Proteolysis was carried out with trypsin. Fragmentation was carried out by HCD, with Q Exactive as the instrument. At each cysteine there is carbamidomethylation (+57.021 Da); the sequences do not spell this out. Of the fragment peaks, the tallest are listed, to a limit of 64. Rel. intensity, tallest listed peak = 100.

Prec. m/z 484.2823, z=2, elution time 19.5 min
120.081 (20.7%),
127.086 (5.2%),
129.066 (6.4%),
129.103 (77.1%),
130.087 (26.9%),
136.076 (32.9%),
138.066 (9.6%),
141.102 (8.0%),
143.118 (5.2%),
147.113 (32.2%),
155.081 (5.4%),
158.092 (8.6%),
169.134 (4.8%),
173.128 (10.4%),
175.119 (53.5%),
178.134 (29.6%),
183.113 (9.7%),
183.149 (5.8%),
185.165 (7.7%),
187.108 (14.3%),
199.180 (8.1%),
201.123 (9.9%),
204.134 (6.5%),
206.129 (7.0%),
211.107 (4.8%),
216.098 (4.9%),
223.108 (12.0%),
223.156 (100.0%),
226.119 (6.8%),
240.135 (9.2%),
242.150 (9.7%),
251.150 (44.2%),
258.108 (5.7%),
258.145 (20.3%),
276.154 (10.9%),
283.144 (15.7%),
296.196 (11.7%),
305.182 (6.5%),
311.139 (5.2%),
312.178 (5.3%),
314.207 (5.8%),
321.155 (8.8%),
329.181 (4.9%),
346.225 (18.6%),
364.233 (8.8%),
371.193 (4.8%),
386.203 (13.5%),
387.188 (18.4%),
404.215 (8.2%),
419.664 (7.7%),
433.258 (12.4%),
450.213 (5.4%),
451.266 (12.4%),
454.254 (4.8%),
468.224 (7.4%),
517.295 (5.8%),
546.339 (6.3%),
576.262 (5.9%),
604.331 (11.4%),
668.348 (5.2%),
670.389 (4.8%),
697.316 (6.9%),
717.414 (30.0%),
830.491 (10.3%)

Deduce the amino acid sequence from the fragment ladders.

The neutral mass calculated from the precursor m/z 484.2823 and charge 2+ is 966.550 Da.

From a start of water plus a proton (19.018), the y ions read from the C-terminal end:
y1 147.113: +128.095 = K
y2 276.154: +129.041 = E
y3 404.215: +128.061 = Q
y4 517.295: +113.080 = L/I
y5 604.331: +87.036 = S
y6 717.414: +113.083 = L/I
y7 830.491: +113.077 = L/I
Last y ion to whole peptide (MH+): 137.07 = H

b series, read from the N-terminus, beginning at a proton (1.007):
b2 251.150: +250.143 = a gap that may be H + L/I (this step gives no order)
b3 364.233: +113.083 = L/I
b4 451.266: +87.033 = S

The peptide in the match is HILSIQEK, at 966.550 Da by calculation. The ladders do not distinguish L from I.

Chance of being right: 0.99
Peak annotations:
129.103 → y1-H2O
130.087 → y1-NH3
147.113 → y1
173.128 → int(LS-CO)
183.113 → int(LS-H2O)
201.123 → int(LS)
223.156 → a2
242.150 → int(IQ)
251.150 → b2
258.108 → int(QE)
258.145 → y2-H2O
276.154 → y2
296.196 → int(ILS-H2O)
314.207 → int(ILS)
329.181 → int(SIQ)
346.225 → b3-H2O
364.233 → b3
371.193 → int(IQE)
386.203 → y3-H2O
387.188 → y3-NH3
404.215 → y3
433.258 → b4-H2O
451.266 → b4
517.295 → y4
546.339 → b5-H2O
604.331 → y5
717.414 → y6
830.491 → y7